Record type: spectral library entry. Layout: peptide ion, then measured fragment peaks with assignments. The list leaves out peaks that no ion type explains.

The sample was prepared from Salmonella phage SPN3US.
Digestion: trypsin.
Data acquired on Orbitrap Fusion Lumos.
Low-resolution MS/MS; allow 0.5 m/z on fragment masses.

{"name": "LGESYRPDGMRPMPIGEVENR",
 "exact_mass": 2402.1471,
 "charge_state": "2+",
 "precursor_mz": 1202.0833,
 "mz": [157.0, 175.1, 282.2, 289.3, 369.2, 418.1, 517.2, 532.2, 628.3, 629.2, 678.4, 685.3, 686.3, 703.2, 706.3, 707.2, 743.4, 896.4, 913.5, 918.4, 919.4, 1043.5, 1057.9, 1106.1, 1115.0, 1141.4, 1142.3, 1193.1, 1485.6],
 "intensity": [3.6, 10.3, 2.8, 23.8, 3.5, 5.8, 10.8, 2.2, 2.1, 4.5, 3.3, 2.2, 2.7, 2.9, 15.0, 2.9, 8.9, 2.3, 9.6, 100.0, 11.4, 8.3, 10.0, 17.7, 35.4, 9.4, 2.2, 96.8, 8.4],
 "label": ["y1-H2O", "y1", "b3-H2O", "y2", "b4-H2O", "y3", "y4", "b5-H2O", "y5-H2O", "y5-NH3", "a6", "y6-H2O", "y6-NH3", "y6", "b6", "b6 M+1", "y13²⁺", "y8-NH3", "y8", "b8", "b8 M+1", "y18-H2O²⁺", "b19²⁺", "b20-H2O²⁺ or b10", "b20²⁺", "y10", "y10 M+1", "parent-H2O²⁺", "y13"]}
Estimated probability: 99%

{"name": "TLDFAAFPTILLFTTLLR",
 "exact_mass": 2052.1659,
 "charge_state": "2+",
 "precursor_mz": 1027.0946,
 "mz": [120.1, 175.2, 187.2, 197.1, 215.1, 312.1, 330.3, 383.2, 401.0, 459.2, 477.1, 502.2, 530.3, 548.2, 601.3, 619.3, 644.4, 976.5, 1018.3, 1190.7, 1287.7, 1288.5, 1434.8, 1505.7],
 "intensity": [24.5, 12.9, 28.8, 9.4, 13.2, 9.8, 30.8, 8.9, 15.8, 9.2, 10.5, 13.5, 10.7, 7.8, 10.3, 17.1, 8.3, 12.2, 9.3, 9.2, 100.0, 11.3, 14.8, 8.6],
 "label": ["imm(F)", "y1", "a2", "b2-H2O", "b2", "b3-H2O", "b3", "y3-H2O", "y3", "b4-H2O", "b4", "y4", "b5-H2O", "b5", "b6-H2O", "b6", "y11²⁺", "y8", "parent-H2O²⁺", "y10", "y11", "y11 M+1", "y12", "y13"]}
Estimated probability: 99%

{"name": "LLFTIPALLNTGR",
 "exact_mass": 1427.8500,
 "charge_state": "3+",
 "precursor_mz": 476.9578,
 "mz": [120.3, 175.3, 199.3, 227.3, 333.2, 374.3, 412.4, 421.3, 429.3, 430.3, 431.3, 447.3, 448.2, 457.3, 458.3, 492.3, 542.3, 543.3, 560.3, 561.3, 570.3, 571.3, 588.3, 673.3, 674.3, 738.4, 744.4, 745.4, 756.4, 841.4, 842.4, 954.5],
 "intensity": [11.1, 9.4, 58.6, 32.6, 19.2, 6.1, 10.8, 29.7, 9.2, 23.3, 4.5, 100.0, 9.0, 33.4, 5.7, 10.2, 9.9, 15.0, 89.8, 11.2, 22.5, 3.6, 10.2, 39.0, 5.7, 10.3, 24.4, 4.9, 3.7, 60.9, 12.0, 2.9],
 "label": ["imm(F)", "y1", "a2", "b2", "y3", "b3", "y8-H2O²⁺", "y8²⁺", "y4-H2O", "y4-NH3", "y4-NH3 M+1", "y4", "y4 M+1", "b4-H2O", "b4-H2O M+1", "b9²⁺", "y5-H2O", "y5-NH3", "y5", "y5 M+1", "b5-H2O", "b5-H2O M+1", "b5", "y6", "y6 M+1", "b7-H2O", "y7", "y7 M+1", "b7", "y8", "y8 M+1", "y9"]}
Estimated probability: 99%

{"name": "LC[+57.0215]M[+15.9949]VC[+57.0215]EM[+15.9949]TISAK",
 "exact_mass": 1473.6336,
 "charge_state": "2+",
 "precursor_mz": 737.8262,
 "mz": [129.1, 147.1, 200.3, 218.2, 246.2, 274.1, 305.2, 403.2, 418.3, 421.3, 520.4, 666.5, 729.1, 795.5, 955.5, 1054.7],
 "intensity": [58.3, 83.3, 23.4, 27.2, 37.8, 100.0, 90.5, 26.7, 25.7, 34.4, 40.2, 24.9, 60.8, 34.8, 54.4, 55.2],
 "label": ["y1-H2O", "y1", "y2-H2O", "y2", "a2", "b2", "y3", "b3-H2O", "y4", "b3", "b4", "y6", "parent-H2O²⁺", "y7", "y8", "y9"]}
Estimated probability: 99%